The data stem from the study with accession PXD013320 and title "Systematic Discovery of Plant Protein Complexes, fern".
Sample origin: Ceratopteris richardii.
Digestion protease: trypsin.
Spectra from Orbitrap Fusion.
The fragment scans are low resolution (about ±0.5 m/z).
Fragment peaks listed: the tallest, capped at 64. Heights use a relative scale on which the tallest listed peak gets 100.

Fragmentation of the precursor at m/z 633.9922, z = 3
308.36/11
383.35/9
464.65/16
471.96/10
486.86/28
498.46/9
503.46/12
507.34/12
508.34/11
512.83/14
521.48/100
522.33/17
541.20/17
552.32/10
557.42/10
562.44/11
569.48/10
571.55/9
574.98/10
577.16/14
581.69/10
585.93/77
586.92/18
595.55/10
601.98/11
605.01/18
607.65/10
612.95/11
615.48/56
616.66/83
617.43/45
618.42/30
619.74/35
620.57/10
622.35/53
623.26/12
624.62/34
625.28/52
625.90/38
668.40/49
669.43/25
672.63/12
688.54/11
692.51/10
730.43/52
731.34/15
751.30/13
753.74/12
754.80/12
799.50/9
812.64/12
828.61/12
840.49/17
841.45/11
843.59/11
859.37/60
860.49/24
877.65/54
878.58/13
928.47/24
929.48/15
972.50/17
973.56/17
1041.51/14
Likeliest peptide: VGHFQVPYLEDPNTGVK
P(correct): 99%
Elemental formula: C87H130N22O26 | Theoretical neutral mass: 1898.9527 Da | Precursor error: +1.1 ppm | Protein: GST N-terminal domain-containing protein (KP509_06G069600, A0A8T2UPU3) | Location: 303-319 | Measured neutral mass: 1898.955 Da | Stretches of unproven order: V1-V6, P12-T14, G15-V16
Labelled peaks:
615.48,y6
308.36,y6++
730.43,y7
859.37,y8
972.50,y9
486.86,y9++
616.66,y11++
668.40,b6
383.35,b7++
928.47,b8
1041.51,b9
521.48,b9++
585.93,b10++
799.50,b14++
877.65,b16++
552.32,b5-NH3
669.43,b6 iso1
731.34,y7 iso1
860.49,y8 iso1
929.48,b8 iso1